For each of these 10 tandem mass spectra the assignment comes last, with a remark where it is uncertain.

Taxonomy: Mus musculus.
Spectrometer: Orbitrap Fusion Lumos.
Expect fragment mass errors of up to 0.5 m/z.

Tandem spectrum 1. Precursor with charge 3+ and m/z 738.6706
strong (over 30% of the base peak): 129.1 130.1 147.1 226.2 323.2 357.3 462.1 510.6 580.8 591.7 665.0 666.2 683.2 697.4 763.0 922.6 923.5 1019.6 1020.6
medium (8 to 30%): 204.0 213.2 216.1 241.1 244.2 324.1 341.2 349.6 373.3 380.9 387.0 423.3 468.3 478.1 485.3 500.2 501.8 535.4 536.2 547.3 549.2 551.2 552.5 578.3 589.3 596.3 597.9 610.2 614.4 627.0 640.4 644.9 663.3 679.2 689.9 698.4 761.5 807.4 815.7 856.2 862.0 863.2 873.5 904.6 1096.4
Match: not identified

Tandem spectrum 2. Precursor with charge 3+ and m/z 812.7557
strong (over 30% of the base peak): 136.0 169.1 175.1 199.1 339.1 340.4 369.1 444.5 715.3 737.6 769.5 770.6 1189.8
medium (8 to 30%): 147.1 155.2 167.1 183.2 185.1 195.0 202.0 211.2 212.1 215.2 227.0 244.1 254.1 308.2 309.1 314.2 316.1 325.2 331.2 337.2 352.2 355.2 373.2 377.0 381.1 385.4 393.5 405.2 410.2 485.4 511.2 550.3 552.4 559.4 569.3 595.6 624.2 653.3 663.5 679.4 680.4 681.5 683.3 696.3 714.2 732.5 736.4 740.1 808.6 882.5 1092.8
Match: NSEPVGLGPTQS[+79.9663]PPLLPLDLGVR, low; or NS[+79.9663]EPVGLGPTQSPPLLPLDLGVR, very low; or NSEPVGLGPT[+79.9663]QSPPLLPLDLGVR, very low
The doubt is over which residue is modified.
Explained peaks (best match):
y7	769.5
y4	444.5
y11	1189.8
y7 M+1	770.6
y1	175.1
y11²⁺	595.6
b3 or y3	331.2
y5	559.4
b2-NH3	185.1
y10	1092.8
y7²⁺	385.4
b2	202.0
b12²⁺ or b13-H3PO4²⁺	624.2
b3-NH3 or y3-NH3	314.2
y8	882.5
b4-H2O	410.2
b8-H2O	736.4

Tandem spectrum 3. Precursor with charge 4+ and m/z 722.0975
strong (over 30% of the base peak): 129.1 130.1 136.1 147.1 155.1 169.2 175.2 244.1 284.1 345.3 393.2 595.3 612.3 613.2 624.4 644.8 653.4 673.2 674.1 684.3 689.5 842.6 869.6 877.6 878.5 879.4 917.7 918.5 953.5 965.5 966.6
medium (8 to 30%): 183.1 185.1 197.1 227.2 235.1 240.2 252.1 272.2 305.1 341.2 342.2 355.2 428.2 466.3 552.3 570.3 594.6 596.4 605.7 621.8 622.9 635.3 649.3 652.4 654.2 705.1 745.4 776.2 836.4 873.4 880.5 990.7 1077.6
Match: unidentified

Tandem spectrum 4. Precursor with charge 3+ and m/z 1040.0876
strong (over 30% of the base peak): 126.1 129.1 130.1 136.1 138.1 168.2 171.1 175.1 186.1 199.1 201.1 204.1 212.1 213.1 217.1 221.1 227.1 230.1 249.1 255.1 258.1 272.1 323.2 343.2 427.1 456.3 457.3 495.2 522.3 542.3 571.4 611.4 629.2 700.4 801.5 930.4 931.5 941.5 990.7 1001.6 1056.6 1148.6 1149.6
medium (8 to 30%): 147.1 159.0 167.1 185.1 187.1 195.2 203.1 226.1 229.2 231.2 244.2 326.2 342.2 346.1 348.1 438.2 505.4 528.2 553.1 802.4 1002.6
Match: unknown

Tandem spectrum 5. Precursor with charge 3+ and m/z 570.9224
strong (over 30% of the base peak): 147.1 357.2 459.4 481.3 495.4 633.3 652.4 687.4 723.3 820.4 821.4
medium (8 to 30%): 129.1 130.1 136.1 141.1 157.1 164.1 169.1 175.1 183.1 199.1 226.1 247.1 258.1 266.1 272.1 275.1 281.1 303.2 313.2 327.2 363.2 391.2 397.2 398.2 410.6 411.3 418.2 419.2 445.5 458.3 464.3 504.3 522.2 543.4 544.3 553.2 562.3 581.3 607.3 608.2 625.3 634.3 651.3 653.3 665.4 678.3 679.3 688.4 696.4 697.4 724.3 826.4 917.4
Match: NTT[+79.9663]PTGAAPPAGMTSTR, low; or NT[+79.9663]TPTGAAPPAGMTSTR, very low; or NTTPT[+79.9663]GAAPPAGMTSTR, very low
The doubt is over which residue is modified.
Explained peaks (best match):
y8	820.4
y9²⁺	459.4
y6	652.4
y8 M+1	821.4
b11-H3PO4²⁺	481.3
b7 or y7	723.3
y4	464.3
y9	917.4
y1	175.1
y6 M+1	653.3
b8-H3PO4	696.4
b7-H3PO4	625.3
b2-NH3 or b3²⁺	199.1
y3	363.2
b3 or b9-H3PO4²⁺	397.2
y1-H2O	157.1

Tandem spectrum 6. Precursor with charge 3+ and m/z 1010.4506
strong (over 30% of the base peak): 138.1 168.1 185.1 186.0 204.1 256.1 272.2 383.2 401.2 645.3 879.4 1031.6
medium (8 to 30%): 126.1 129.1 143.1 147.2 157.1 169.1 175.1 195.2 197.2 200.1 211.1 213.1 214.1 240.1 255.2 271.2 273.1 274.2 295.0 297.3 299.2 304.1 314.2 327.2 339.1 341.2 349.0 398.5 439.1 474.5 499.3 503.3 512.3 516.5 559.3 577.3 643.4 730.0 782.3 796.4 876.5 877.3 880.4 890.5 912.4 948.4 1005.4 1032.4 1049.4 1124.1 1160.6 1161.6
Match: unknown

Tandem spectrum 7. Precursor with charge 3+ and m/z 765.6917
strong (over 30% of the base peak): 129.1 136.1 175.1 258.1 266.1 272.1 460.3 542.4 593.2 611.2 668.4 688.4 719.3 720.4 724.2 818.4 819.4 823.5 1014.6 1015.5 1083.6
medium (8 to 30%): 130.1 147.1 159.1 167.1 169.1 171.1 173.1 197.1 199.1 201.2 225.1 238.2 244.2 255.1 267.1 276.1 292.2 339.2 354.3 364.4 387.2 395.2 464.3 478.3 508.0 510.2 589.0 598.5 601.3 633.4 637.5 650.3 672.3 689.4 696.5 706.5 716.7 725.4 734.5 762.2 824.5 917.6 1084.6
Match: TDHGAEIVYKS[+79.9663]PVVSGDTSPR, high
Monoisotopic mass: 2294.0580 Da; Precursor mass error: -2.1 ppm
Explained peaks:
y8	818.4
y7	719.3
y10	1014.6
y8 M+1	819.4
y4	460.3
y1	175.1
b8	823.5
y11-H3PO4²⁺	542.4
y2	272.1
y7 M+1	720.4
b6	611.2
b6-H2O	593.2
b7	724.2
imm. Y	136.1
y9	917.6
y10²⁺	508.0
b2-H2O	199.1
b5-H2O	464.3
b8 M+1	824.5
b7 M+1	725.4

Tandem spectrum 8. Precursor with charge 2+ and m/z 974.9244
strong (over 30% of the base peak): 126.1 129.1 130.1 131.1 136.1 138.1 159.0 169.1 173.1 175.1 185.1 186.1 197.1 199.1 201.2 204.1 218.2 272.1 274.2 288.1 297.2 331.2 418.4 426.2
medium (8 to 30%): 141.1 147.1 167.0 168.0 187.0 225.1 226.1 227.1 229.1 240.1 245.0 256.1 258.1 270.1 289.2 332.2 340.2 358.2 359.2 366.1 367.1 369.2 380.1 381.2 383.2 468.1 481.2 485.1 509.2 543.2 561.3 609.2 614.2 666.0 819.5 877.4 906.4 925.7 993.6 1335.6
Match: SAELDAS[+79.9663]DSSSSSNLSLAK, low; or SAELDASDS[+79.9663]SSSSNLSLAK, very low
The doubt is over which residue is modified.
Explained peaks (best match):
b3	288.1
b2	159.0
y1-H2O	129.1
y4	418.4
a2	131.1
y2	218.2
y3	331.2
y1	147.1
y8	819.5
b4-H2O	383.2
b2-H2O	141.1
b3-H2O	270.1
y9	906.4
y10	993.6
y14-H3PO4	1335.6

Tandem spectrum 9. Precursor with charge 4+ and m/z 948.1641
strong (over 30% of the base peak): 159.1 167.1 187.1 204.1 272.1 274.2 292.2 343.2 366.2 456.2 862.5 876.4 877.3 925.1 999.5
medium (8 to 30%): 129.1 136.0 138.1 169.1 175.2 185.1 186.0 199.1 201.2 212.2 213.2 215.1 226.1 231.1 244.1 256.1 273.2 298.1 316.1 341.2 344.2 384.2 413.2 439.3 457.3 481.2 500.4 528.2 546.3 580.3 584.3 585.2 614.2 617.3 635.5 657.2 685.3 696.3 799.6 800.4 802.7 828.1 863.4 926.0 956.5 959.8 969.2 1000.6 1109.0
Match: unassigned

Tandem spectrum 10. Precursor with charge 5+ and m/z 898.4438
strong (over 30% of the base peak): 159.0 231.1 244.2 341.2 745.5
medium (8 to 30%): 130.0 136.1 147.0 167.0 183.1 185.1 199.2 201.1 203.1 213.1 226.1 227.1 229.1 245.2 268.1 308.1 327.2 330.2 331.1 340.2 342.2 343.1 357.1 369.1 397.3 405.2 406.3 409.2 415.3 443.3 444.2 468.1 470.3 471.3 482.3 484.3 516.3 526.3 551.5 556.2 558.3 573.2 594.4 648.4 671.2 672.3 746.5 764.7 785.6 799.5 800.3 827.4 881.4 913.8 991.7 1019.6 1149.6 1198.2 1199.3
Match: no peptide assigned